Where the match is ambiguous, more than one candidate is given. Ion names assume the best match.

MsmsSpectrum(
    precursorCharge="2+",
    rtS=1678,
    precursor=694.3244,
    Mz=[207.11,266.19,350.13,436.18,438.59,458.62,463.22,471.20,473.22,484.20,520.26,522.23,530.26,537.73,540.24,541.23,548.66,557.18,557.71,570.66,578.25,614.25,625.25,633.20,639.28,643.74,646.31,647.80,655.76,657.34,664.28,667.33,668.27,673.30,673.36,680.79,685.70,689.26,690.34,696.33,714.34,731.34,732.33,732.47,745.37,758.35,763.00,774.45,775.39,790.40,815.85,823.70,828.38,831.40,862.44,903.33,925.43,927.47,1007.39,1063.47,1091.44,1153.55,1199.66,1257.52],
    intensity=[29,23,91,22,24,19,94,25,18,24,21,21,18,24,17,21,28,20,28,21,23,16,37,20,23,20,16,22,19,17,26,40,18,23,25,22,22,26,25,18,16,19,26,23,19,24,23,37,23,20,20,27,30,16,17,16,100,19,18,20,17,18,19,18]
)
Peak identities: {"a2": 207.11, "b3": 350.13, "b4": 463.22, "y6-CH4SO": 667.33, "y6": 731.34, "y7": 828.38, "y8": 925.43, "y10": 1153.55}
Likeliest peptide: SFDIPPPPM(ox)NEK (very likely, 90%)
Precursor error: -10.6 ppm
Bond coverage: 5 of 11
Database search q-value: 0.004
Measured neutral mass: 1386.634 Da

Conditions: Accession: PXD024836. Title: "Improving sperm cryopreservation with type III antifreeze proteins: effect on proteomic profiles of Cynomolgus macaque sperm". The protein sample was treated with trypsin for digestion. Instrument | timsTOF Pro.